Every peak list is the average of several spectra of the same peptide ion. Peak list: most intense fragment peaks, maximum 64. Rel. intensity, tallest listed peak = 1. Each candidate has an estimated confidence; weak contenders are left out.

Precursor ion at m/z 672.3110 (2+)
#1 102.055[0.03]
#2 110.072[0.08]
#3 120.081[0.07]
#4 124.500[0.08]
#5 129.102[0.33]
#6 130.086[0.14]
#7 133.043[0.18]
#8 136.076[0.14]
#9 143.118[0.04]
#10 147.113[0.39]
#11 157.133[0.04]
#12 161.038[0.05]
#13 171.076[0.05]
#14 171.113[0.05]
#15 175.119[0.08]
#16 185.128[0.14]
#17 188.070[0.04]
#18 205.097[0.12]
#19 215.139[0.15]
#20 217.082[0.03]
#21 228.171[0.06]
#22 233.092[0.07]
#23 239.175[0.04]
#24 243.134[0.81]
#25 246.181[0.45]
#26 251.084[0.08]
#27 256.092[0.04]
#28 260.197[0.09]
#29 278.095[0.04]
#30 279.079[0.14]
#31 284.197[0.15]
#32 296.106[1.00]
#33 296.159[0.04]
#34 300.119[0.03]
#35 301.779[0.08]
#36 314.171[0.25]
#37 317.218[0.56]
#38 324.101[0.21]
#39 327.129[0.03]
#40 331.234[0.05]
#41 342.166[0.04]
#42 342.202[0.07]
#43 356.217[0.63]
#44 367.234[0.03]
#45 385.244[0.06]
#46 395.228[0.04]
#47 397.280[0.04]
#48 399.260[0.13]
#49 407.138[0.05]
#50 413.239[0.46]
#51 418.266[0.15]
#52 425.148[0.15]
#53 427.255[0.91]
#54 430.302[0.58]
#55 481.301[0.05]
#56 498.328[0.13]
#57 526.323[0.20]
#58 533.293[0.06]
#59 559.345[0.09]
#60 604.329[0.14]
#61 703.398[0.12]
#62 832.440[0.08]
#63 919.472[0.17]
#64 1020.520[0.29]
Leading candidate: C(cam)YTSEVADSALK (0.99)
Chemical formula: C56H90N14O22S
Monoisotopic mass: 1342.6075 Da
Backbone bonds with an ion: 10 of 11
Protein match: Bifunctional aspartokinase/homoserine dehydrogenase 2 (metL, P00562)
Organism: Escherichia coli
Order not fixed by the main ion series: C1-Y2
Identified fragments: y1 = 147.11; y2 = 260.20; y3 = 331.23; y4 = 418.27; y5 = 533.29; y6 = 604.33; y7 = 703.40; y8 = 832.44; y9 = 919.47; y10 = 1020.52; b2 = 324.10; b3 = 425.15; y1-H2O = 129.10; y1-NH3 = 130.09; b3-H2O = 407.14; a1 = 133.04; a2 = 296.11; immonium E = 102.06; immonium Y = 136.08

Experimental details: Sample species: Escherichia coli. The experiment used HCD for fragmentation.